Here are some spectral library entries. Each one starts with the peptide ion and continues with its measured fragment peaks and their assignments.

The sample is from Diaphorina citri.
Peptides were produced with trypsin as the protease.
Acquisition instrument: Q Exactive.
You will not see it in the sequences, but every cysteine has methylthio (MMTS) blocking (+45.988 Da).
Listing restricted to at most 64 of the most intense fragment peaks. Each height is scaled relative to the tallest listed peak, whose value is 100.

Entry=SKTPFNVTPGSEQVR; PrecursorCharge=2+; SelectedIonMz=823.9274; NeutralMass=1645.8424
   ProductMz     Relative   Annotation
     116.024            4
     120.081            5       imm. F
     129.102           24
     171.403            4
     175.119           13           y1
     216.134           40           b2
     217.134           13 internal-PF-CO
     245.128           13  internal-PF
     255.144           12
     258.145           12
     294.864            5
     299.171            8       b3-H2O
     317.181           35           b3
     333.365            6
     359.169           19 internal-PFN
     430.249            8
     531.287            9           y4
     559.285           12 internal-PFNVT
     657.327            9       b6-H2O
     665.835           36        y12++
     675.338           13           b6
     707.359           15    y13-H2O++
     716.367           22        y13++
     752.053            7
     772.394          100           y7
     814.925           21      p-H2O++
     829.417           14
     873.442           68           y8
     972.507           22           b9
    1086.552           31          y10
    1225.746            9
    1233.628            9          y11
    1330.670           76          y12
    1431.717           14          y13
    1658.057            9
ID confidence: secure, 99%

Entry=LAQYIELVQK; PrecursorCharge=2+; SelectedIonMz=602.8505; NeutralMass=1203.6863
   ProductMz     Relative   Annotation
      84.045           30   imm. E-H2O
      84.081           36   imm. K-NH3
      86.097          100     imm. L/I
     101.071           42       imm. Q
     102.055            9       imm. E
     115.015            8
     120.081           14
     129.102           57       y1-H2O
     130.086           13       y1-NH3
     136.075           16       imm. Y
     147.112           11           y1
     153.247            8
     157.133           26           a2
     159.091           11
     180.376            9
     185.128           10           b2
     217.731            8
     228.135           10  internal-VQ
     249.097           11
     258.143           12       y2-NH3
     275.169           15           y2
     313.186           11           b3
     502.284           15
     616.370           13           y5
     729.454           10           y6
     730.451           10
     777.381           13
ID confidence: secure, 99%